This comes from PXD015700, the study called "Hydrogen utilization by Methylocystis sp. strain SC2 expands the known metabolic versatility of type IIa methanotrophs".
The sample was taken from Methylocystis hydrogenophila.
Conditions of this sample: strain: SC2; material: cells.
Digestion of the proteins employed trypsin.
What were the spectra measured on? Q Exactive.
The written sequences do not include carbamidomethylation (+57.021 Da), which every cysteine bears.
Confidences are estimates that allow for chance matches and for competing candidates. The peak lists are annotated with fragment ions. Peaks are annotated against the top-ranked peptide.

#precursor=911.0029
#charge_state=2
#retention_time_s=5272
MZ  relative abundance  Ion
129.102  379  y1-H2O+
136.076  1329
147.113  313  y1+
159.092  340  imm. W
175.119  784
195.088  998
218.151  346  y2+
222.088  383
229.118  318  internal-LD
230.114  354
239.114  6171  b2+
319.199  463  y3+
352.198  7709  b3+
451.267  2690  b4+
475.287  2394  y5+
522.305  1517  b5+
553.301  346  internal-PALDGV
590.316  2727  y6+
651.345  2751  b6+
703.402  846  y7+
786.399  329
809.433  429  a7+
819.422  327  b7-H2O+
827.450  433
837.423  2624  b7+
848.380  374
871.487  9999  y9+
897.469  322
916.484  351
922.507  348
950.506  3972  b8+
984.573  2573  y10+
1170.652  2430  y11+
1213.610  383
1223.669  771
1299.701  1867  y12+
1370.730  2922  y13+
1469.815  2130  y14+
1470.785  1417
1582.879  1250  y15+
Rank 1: THLVAEWLPALDGVTAK
Confidence: fairly confident
Chemical formula: C84H133N21O24; Monoisotopic mass: 1819.9832 Da; Precursor error: +4.4 ppm; Share of listed intensity explained: 87%; Measured neutral mass: 1819.991 Da; Order taken from the database: T1-H2, P9-A10, G13-V14